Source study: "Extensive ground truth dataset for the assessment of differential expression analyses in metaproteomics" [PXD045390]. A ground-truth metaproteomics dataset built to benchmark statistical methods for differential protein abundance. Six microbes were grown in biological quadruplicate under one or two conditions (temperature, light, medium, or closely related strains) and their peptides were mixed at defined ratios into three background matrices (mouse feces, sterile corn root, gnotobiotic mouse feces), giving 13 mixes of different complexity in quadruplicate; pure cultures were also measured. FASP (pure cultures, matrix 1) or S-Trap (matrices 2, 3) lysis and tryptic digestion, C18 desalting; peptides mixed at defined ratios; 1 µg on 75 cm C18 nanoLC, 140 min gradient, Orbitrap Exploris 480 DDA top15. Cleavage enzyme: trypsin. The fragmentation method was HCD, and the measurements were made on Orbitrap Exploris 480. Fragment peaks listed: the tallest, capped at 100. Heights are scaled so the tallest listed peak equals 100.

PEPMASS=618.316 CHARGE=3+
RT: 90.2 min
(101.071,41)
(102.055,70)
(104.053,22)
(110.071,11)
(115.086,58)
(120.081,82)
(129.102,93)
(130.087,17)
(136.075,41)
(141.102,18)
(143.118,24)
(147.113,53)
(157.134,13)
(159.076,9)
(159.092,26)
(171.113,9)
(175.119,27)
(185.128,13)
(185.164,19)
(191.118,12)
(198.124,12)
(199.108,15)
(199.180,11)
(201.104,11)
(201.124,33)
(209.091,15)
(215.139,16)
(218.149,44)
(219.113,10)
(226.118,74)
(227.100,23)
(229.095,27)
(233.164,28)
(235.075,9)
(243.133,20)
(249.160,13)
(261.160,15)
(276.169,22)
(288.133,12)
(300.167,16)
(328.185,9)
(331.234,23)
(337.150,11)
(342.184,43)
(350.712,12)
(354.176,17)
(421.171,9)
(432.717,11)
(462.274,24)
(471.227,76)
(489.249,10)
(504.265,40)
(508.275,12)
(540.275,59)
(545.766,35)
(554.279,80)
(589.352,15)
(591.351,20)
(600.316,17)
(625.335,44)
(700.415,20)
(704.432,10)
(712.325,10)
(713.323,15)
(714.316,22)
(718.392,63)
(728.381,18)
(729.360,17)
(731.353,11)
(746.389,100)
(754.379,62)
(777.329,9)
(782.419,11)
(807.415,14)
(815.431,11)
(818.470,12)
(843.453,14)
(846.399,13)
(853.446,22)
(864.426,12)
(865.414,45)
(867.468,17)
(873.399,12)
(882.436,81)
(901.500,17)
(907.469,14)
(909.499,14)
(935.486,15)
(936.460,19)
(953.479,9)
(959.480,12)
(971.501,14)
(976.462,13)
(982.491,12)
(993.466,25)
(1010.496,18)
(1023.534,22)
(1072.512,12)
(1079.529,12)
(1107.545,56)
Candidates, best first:
* KFPMLEPQQEYMLAK (99%)
Modifications: none
Chemical formula: C85H133N19O23S2
Explained intensity: 65%
Marked peaks: 147.113 (y1), 218.149 (y2), 331.234 (y3), 462.274 (y4), 625.335 (y5), 754.379 (y6), 882.436 (y7), 1010.496 (y8), 1107.545 (y9), 554.279 (y9^2), 276.169 (b2), 504.265 (b4), 746.389 (b6), 971.501 (b8), 129.102 (y1-18), 130.087 (y1-17), 201.124 (y2-17), 864.426 (y7-18), 865.414 (y7-17), 432.717 (y7-18^2), 993.466 (y8-17), 545.766 (y9-17^2), 600.316 (b5-17), 728.381 (b6-18), 729.360 (b6-17), 718.392 (a6), 157.134 (int(LA-28)), 185.128 (int(LA)), 198.124 (int(PQ-28)), 199.108 (int(EP-28)), 209.091 (int(EP-18)), 215.139 (int(LE-28)), 226.118 (int(PQ)), 227.100 (int(EP)), 243.133 (int(LE)), 342.184 (int(PML)), 354.176 (int(PQQ)), 421.171 (int(QEY)), 471.227 (int(PMLE)), 489.249 (int(FPML)), 101.071 (Imm-Q), 102.055 (Imm-E), 104.053 (Imm-M), 120.081 (Imm-F), 136.075 (Imm-Y)